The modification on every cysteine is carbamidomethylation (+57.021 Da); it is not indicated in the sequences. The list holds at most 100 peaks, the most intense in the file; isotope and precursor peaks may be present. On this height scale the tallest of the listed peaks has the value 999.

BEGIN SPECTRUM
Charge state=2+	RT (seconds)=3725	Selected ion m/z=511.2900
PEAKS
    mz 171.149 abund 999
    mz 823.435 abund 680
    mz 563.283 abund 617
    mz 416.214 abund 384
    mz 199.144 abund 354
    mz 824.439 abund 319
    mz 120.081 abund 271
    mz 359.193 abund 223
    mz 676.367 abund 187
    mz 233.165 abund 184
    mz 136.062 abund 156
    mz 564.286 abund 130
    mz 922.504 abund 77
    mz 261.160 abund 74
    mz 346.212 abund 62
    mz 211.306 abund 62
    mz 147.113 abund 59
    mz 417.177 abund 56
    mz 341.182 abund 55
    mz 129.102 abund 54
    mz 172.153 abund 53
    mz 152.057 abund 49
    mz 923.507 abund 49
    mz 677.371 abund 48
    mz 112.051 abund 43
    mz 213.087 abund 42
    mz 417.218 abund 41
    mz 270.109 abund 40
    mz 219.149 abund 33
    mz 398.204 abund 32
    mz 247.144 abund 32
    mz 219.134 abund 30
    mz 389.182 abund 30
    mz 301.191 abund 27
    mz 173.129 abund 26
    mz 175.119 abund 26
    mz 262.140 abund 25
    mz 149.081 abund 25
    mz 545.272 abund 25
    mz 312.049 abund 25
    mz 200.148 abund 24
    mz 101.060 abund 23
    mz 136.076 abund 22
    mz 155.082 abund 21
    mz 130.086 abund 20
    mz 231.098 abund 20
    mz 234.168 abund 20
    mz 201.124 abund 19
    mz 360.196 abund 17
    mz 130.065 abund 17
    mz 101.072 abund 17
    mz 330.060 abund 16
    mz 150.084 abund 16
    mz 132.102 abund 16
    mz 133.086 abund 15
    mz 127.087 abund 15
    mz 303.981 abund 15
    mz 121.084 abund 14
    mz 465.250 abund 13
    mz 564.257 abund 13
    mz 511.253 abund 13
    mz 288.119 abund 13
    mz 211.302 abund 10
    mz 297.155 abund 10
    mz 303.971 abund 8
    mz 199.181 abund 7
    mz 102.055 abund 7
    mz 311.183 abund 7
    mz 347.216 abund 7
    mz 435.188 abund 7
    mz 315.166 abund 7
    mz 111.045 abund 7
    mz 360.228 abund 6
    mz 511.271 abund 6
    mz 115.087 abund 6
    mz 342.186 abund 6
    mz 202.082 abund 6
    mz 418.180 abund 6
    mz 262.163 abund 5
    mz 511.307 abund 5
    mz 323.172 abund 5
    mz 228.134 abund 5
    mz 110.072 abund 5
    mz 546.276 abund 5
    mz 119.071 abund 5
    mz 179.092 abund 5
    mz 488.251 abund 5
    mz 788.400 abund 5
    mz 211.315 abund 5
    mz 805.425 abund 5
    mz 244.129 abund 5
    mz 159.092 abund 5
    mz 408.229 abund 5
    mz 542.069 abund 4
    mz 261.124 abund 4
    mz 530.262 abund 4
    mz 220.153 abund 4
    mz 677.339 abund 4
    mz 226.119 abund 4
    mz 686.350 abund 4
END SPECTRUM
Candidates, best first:
1) VVFIFGPDK | near certain
Elemental formula: C51H76N10O12
Precursor mass error: +1.0 ppm
Intensity explained: 86%
Bond coverage: 8 of 8
From protein: Peroxiredoxin-6 (Prdx6, O08709)
Position in protein: 133-141
Taxon: Mus musculus
Neutral mass: 1020.565 Da
Stretches of unproven order: none
Ion assignments: 120.081: immonium F; 121.084: immonium F M+1; 127.087: internal-GP-CO; 129.102: y1-H2O+; 130.086: y1-NH3+; 147.113: y1+; 155.082: internal-GP; 171.149: a2+; 172.153: a2+ M+1; 199.144: b2+; 200.148: b2+ M+1; 213.087: internal-PD; 219.149: internal-VF-CO; 220.153: internal-VF-CO M+1; 233.165: internal-FI-CO; 234.168: internal-FI-CO M+1; 244.129: y2-H2O+; 247.144: internal-VF; 261.160: internal-FI; 262.140: y2+; 262.163: internal-FI M+1; 270.109: internal-GPD; 341.182: y3-H2O+; 342.186: y3-H2O+ M+1; 346.212: b3+; 347.216: b3+ M+1; 359.193: y3+; 360.196: y3+ M+1; 360.228: internal-VFI; 398.204: y4-H2O+; 408.229: internal-FIF; 416.214: y4+; 417.177: internal-FGPD; 417.218: y4+ M+1; 418.180: internal-FGPD M+1; 465.250: internal-FIFG; 545.272: y5-H2O+; 546.276: y5-H2O+ M+1; 563.283: y5+; 564.286: y5+ M+1; 676.367: y6+; 677.371: y6+ M+1; 805.425: y7-H2O+; 823.435: y7+; 824.439: y7+ M+1; 922.504: y8+; 923.507: y8+ M+1

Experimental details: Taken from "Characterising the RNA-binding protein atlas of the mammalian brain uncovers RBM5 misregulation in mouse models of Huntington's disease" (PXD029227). Source species: Mus musculus. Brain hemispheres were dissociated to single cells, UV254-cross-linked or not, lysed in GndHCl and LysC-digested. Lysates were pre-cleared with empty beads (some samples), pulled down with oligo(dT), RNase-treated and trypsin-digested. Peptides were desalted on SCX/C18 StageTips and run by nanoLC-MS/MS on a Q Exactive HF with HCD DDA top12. Conditions of this sample: material: brain hemisphere dissociated cells; genotype: wild type (R6/2 littermate); treatment: not cross-linked; extract: oligo(dT) pull-down of RNA-bound peptides; method: Q Exactive HF, C18 nanoLC, DDA. Proteins were subjected to digestion with trypsin. Fragmentation method: HCD.